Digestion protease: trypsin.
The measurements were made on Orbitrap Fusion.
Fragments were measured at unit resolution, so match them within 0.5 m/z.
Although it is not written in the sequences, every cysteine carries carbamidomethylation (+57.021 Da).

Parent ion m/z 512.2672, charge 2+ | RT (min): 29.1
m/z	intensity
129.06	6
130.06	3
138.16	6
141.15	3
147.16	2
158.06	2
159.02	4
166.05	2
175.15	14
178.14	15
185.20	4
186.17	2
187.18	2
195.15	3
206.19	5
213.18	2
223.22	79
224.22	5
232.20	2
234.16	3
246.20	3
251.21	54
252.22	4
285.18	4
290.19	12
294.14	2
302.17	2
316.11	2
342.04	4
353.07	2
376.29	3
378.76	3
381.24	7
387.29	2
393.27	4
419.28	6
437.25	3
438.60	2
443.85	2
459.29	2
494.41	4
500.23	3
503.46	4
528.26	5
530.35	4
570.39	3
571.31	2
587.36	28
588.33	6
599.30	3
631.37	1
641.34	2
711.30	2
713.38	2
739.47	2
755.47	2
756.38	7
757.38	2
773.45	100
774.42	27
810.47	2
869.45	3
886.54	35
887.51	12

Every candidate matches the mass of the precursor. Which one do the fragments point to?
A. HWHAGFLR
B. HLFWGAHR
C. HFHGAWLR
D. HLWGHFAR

Best fit: D
Matched b and y ions by option: 4 for A, 7 for B, 6 for C and 15 for D.

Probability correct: 99%
Peak annotations:
y6+	773.45
a2+	223.22
b2+	251.21
y7+	886.54
y5+	587.36
y6+ 13C	774.42
y1+	175.15
y7+ 13C	887.51
y6-NH3+	756.38
b3-H2O+	419.28
y5+ 13C	588.33
y3+	393.27
y4+	530.35
b4+	494.41
y5-NH3+	570.39
y2+	246.20
y7-NH3+	869.45
y3-NH3+	376.29
b3+	437.25
y7++	443.85
y6-H2O+	755.47
y6++	387.29
y6-NH3+ 13C	757.38
b5+	631.37